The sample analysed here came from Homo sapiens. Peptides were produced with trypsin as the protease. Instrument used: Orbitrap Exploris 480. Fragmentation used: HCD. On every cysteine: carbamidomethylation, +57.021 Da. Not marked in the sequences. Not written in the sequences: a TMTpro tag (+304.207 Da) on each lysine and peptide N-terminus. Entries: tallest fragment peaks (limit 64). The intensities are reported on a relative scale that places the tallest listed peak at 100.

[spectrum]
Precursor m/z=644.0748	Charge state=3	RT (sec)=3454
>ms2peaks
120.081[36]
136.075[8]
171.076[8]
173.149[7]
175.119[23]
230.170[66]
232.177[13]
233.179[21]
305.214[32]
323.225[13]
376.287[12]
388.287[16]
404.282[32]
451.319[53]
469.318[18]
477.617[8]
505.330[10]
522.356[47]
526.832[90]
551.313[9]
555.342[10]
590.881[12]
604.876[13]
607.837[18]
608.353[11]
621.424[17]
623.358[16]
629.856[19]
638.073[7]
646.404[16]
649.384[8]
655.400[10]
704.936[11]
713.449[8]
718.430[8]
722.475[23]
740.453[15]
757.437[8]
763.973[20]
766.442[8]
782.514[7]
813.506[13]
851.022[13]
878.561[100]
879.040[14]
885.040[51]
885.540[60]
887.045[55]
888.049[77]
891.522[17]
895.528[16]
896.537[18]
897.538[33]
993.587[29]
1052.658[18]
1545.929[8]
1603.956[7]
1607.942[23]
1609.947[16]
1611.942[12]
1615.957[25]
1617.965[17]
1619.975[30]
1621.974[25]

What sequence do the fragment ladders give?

For precursor m/z 644.0748 and charge 3+: neutral mass 1929.203 Da.

In the y series, reading runs from the C-terminus and begins at water plus a proton (19.018):
y1 451.319: +432.301 = K(+304.21)
y2 522.356: +71.037 = A
y3 621.424: +99.068 = V
y4 722.475: +101.051 = T
y(n) 878.561: +156.086 = tentatively R, or G + V, order unknown
y(n) 993.587: +115.026 = D
Interval from the last y ion to the full peptide (MH+): 936.62 = a gap, left open

In the b series, reading runs from the N-terminus and begins at a proton (1.007):
b1 404.282: +403.275 = V with the terminal +304.21
b2 505.330: +101.048 = T
b4 1052.658: +547.328 = tentatively D + K(+304.21), order unknown

Given the precursor mass, the b ion at 505.330 and the y ion at 993.587 break bonds that are 432.30 apart: K(+304.21)

These singly charged ions give only part of the sequence: VTKD(156.086 Da)TVAK.

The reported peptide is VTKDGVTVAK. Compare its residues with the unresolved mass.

156.086 Da is GV, whose residues add up to 156.090.
Total: 1929.208 Da calculated, 1929.203 Da from the precursor.

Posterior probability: 99%
Assignments: 878.561 y6; 526.832 b4++; 451.319 y1; 522.356 y2; 404.282 b1; 305.214 tag ion; 993.587 y7; 722.475 y4; 763.973 y9++; 469.318 b3++; 1052.658 b4; 621.424 y3; 740.453 b9++; 604.876 b6++; 376.287 a1; 704.936 b8++; 505.330 b2; 555.342 b5++; 655.400 b7++; 713.449 y8++; 649.384 int TKD; 638.073 prec-H2O+++